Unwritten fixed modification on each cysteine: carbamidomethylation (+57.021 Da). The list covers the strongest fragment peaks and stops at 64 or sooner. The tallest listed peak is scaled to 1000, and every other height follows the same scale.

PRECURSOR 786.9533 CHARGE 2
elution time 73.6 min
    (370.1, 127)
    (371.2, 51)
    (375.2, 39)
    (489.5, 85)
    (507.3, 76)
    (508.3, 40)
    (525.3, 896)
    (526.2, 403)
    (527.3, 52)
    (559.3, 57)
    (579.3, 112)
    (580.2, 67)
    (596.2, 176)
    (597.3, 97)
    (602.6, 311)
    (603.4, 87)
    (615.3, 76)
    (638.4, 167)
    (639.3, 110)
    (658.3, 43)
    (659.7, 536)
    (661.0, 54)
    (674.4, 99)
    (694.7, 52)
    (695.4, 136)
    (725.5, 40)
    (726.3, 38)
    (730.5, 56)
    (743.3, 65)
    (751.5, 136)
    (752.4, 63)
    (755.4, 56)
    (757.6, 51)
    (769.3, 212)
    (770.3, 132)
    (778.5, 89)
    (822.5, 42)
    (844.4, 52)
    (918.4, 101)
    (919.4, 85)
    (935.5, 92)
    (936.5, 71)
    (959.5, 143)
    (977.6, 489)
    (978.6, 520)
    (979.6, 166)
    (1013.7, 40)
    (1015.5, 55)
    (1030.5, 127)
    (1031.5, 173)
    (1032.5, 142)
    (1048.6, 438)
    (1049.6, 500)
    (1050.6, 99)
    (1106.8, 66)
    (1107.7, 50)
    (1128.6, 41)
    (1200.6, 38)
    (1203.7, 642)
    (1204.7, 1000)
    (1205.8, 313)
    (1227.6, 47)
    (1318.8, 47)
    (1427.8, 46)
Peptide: ALANPEPEILPPLAK [confident, 99%]
Modifications: none
Chemical formula: C73H121N17O21
Backbone bonds with an ion: 7 of 14
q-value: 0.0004
Protein: NADP-dependent malic enzyme (maeB, P76558)
Protein positions: 285-299
Protein's organism: Escherichia coli
Measured neutral mass: 1571.892 Da
Termini: one end was not made by the enzyme
Ions assigned:
525.3: y5
1203.7: y11
659.7: y12²⁺
977.6: y9
1048.6: b10
526.2: y5 iso1
602.6: y11²⁺
596.2: b6
1031.5: b10-NH3
638.4: y6
1032.5: b10-NH3 iso1
751.5: y7 or y14²⁺
1030.5: b10-H2O
370.1: b4
579.3: b6-NH3
918.4: b9-NH3
935.5: b9
489.5: y9²⁺
507.3: y5-H2O
1106.8: y10
1107.7: y10 iso1
822.5: b8
1128.6: b11-NH3

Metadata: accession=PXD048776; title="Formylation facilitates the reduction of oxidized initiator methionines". The sample was sourced from Escherichia coli. In vitro reduction of oxidized formylated substrate by MsrA or MsrB; peptides analysed on a 30 cm C18 nanoLC column with an Easy nLC-1200 coupled to an Orbitrap Fusion Lumos, positive mode, data-dependent acquisition with CID ion-trap MS2. Experimental condition: method: C18 nanoLC, Orbitrap Fusion Lumos, positive mode, DDA CID. Proteolysis: trypsin. The peptide ions were fragmented by CID. The fragment scans are low resolution (about ±0.5 m/z).